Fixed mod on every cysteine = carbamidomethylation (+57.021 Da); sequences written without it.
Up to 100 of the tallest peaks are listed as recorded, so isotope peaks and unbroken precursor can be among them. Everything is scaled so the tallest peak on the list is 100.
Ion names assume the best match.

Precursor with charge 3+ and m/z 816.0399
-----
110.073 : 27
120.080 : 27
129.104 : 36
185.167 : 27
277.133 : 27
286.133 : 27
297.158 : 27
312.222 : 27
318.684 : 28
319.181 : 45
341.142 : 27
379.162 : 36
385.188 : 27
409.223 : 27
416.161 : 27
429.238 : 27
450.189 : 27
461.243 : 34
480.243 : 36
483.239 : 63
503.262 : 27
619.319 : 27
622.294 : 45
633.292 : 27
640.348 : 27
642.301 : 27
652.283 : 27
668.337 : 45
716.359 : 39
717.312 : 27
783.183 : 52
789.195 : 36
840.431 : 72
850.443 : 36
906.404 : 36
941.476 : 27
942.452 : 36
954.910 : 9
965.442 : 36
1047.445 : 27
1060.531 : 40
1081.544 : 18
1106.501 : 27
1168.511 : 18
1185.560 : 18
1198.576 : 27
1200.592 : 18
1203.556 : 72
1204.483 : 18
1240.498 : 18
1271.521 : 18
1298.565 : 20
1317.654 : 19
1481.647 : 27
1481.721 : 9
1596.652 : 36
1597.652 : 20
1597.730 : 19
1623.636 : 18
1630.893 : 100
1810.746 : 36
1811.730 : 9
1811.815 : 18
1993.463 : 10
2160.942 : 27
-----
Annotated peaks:
318.684: y5++
850.443: y7 +VD
483.239: y8++ +D
622.294: y10++ +YD
2160.942: y18
668.337: b6
1203.556: b10
1481.647: b12 +YD
1596.652: b13 +D
1810.746: b15 +VD
619.319: y5-NH3
120.080: F immonium
1597.652: b13 iso1
Rank 1: ERGPVEICFDYDDVDAAYRR, 0.90
Elemental formula: C105H156N30O36S
Monoisotopic mass: 2445.1019 Da
Error: -1.7 ppm
Explained intensity: 25%
Cleavages seen: 6 of 19
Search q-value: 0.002
Measured neutral mass: 2445.098 Da

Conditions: Sample details: organism: Hordeum vulgare; strain: Golden Promise; material: embryo; extract: phosphopeptide enrichment (HAMMOC, titania). Proteolysis: trypsin. Instrument | TripleTOF 5600.